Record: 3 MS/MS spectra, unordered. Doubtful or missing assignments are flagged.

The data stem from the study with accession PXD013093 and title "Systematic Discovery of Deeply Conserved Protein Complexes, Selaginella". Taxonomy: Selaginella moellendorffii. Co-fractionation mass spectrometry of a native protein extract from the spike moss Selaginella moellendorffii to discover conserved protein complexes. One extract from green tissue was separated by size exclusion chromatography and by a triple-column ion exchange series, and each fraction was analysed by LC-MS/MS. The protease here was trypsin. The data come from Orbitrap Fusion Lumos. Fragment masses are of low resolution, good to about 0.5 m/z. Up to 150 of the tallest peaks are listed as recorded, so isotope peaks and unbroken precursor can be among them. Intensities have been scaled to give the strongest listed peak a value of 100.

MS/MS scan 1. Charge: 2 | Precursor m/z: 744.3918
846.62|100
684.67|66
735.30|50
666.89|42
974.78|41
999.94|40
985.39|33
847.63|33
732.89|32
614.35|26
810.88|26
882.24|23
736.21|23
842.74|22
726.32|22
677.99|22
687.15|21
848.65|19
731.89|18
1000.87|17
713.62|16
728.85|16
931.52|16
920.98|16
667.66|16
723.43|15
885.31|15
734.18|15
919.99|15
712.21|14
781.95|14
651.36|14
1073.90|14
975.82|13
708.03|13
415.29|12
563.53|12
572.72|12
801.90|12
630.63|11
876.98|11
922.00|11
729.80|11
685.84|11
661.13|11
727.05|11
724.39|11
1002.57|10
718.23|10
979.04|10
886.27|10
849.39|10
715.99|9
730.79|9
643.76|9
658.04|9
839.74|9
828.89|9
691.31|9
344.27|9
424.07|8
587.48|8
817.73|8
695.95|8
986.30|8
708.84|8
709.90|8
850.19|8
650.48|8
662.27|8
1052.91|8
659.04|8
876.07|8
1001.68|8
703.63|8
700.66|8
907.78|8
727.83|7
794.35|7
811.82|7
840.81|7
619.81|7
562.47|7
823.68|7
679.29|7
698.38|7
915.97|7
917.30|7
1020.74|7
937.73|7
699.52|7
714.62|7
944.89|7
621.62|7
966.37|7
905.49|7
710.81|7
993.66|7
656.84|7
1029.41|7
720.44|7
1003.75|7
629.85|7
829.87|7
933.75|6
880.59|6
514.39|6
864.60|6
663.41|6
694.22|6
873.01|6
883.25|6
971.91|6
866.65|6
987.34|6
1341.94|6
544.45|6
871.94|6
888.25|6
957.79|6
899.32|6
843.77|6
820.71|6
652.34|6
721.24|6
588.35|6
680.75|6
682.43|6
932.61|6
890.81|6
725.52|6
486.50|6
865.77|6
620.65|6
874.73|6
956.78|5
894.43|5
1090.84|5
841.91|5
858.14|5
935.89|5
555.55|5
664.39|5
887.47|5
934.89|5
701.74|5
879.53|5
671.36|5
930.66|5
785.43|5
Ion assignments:
846.62	y7
974.78	y8
630.63	y11(2+)
687.15	y12(2+)
344.27	b3
415.29	b4
514.39	b5
735.30	p-H2O(2+)
847.63	y7 iso1
975.82	y8 iso1
Proposed sequence: DLDAVKPVVDW[+31.9898]AK
Posterior probability: 75%
Observed mass: 1486.769 Da

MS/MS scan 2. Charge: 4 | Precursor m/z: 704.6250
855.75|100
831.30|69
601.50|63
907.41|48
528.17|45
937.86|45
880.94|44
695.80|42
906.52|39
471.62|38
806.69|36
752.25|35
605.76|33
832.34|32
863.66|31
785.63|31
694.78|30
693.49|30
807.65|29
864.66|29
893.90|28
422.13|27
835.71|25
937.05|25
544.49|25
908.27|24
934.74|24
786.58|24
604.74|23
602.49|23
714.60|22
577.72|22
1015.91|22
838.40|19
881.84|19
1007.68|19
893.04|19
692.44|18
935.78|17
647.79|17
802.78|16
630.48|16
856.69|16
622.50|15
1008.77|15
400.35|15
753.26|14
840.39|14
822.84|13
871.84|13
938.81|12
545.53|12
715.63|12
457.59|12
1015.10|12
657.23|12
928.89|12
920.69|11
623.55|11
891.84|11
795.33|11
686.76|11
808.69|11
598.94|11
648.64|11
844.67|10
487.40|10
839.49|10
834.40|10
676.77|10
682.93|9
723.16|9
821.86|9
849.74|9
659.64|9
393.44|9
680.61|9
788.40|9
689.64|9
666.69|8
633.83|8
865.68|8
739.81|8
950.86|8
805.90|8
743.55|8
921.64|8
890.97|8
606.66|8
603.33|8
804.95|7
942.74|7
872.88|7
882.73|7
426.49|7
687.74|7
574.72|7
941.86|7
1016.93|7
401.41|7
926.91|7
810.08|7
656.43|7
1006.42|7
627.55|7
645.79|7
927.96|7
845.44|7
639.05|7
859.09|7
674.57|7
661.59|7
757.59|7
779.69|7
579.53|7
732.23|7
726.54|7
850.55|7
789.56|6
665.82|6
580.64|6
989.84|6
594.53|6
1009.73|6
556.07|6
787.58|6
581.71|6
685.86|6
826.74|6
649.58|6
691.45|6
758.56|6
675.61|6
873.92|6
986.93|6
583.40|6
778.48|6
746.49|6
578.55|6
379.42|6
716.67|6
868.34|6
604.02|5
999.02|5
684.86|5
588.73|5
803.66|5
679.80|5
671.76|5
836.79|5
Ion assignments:
863.66	y7
752.25	y13(2+)
831.30	y15(2+)
937.05	y17(2+)
1015.10	y19(2+)
785.63	b7
393.44	b7(2+)
471.62	b9(2+)
605.76	b12(2+)
Proposed sequence: HILNLGHGVLVGTPEENVAHFFEVGK with an M+2 precursor
Posterior probability: 50%
Other contenders: HILNLGHGVLVGTPEEN[+0.9840]VAHFFEVGK with an M+1 precursor, 40%; HILN[+0.9840]LGHGVLVGTPEENVAHFFEVGK with an M+1 precursor, 5%
Observed mass: 2814.471 Da (M+2 peak)

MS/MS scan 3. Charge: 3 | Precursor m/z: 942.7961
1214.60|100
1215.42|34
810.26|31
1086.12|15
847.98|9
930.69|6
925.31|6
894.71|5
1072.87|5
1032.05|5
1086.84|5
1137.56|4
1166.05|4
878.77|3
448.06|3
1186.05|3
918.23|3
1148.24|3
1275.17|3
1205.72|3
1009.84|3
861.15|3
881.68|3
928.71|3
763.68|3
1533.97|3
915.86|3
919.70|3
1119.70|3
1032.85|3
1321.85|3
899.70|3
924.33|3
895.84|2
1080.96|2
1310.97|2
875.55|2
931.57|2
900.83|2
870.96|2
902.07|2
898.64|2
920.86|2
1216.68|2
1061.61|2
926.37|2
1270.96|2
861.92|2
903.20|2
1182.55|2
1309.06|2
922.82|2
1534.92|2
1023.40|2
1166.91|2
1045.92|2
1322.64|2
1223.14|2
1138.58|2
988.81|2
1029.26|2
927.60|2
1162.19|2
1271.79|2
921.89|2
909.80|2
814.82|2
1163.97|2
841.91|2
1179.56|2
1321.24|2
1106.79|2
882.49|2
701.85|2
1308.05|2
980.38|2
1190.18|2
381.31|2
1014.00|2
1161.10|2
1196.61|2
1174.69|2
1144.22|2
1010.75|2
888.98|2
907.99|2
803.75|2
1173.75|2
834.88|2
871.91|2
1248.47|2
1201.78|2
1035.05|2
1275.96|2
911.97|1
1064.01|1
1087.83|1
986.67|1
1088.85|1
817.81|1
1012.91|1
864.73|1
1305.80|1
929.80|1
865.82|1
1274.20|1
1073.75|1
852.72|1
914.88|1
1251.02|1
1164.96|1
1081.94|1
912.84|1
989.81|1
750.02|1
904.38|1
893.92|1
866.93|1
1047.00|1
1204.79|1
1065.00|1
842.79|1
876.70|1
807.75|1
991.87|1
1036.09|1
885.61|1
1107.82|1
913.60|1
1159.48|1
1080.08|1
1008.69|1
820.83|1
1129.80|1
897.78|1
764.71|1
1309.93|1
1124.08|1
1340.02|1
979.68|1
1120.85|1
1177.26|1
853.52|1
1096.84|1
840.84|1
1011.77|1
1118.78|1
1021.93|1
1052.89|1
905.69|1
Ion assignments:
898.64	b9
Proposed sequence: ALTLPGESELM[+15.9949]DLMEVADPDAVHTVR with an M+1 precursor
Posterior probability: 35%
Other contenders: ALTLPGESELMDLM[+15.9949]EVADPDAVHTVR with an M+1 precursor, 30%
Observed mass: 2825.366 Da (M+1 peak)